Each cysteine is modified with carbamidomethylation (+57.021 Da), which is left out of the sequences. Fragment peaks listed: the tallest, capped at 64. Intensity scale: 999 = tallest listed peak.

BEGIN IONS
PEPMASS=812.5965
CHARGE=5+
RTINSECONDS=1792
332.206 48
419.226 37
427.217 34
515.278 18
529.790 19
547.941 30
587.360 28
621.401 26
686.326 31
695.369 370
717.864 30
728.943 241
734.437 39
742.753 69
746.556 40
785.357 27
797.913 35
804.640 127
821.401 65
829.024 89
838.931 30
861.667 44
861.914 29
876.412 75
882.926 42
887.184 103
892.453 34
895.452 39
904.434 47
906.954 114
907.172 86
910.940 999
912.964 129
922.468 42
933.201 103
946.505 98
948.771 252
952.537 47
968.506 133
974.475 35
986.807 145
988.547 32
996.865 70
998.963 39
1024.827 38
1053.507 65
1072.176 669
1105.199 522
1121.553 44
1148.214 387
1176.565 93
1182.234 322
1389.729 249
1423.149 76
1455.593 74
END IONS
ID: FALSPTEVGSLISMGSKDSSEFFHDPSMKSSNAGQVRK, probability 90%
Chemical formula: C175H276N48O59S2 | Mass error: -1.3 ppm | Explained intensity: 42% | Cleavages seen: 10 of 37 | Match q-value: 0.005 | Measured neutral mass: 4057.946 Da | Stretches of unproven order: F1-S4, P5-T6, G9-I12, S13-K17, D18-F23, H24-D25, P26-K29, S30-A33, G34-K38
Labelled peaks:
y5 587.360
y9 946.505
y13 1389.729
y13^2 695.369
y15^2 +HD 821.401
y15^3 547.941
y21^3 785.357
y26^3 948.771
y30^3 1072.176
y31^3 +V 1105.199
y32^3 +E 1148.214
b4 419.226
b21-H2O^2 1053.507
internal-PTEV 427.217

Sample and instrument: Sample origin: Arabidopsis thaliana. Protein digestion was performed with trypsin. Instrument: Q Exactive.